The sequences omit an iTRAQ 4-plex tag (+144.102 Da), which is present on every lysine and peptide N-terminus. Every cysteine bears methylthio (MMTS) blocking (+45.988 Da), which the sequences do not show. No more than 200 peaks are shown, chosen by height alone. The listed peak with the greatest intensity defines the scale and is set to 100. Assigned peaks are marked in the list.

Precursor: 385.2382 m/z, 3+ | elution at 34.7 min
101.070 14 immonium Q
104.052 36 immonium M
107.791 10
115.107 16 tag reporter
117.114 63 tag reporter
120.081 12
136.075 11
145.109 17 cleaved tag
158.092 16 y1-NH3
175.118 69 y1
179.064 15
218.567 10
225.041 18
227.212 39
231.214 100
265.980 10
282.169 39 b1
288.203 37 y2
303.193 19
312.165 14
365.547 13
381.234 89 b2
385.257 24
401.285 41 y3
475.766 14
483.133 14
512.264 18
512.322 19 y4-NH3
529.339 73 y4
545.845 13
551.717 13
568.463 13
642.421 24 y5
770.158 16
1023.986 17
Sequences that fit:
#1 HVMLQLLR, probability 99%
Modifications: only the fixed ones | Formula: C49[13C]3H92N15[15N]O11S | Calculated mass: 1152.6923 Da | Error: +0.4 ppm | Intensity explained: 57% | Bond coverage: 7 of 7 | Precursor neutral mass: 1152.693 Da | Residues whose order the peaks leave open: none

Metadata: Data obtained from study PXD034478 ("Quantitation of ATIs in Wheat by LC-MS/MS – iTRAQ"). The study's record names Triticum aestivum and Triticum turgidum subsp. durum. Conditions of this sample: material: wholemeal flour (grain); extract: total extractable protein (50% 1-propanol, Tris-HCl, DTT), tryptic peptides; itraq mix: control cultivar (114, 116) and ATI-silenced line (115, 117). The digesting enzyme was trypsin. Measurements were performed with Q Exactive HF as the instrument.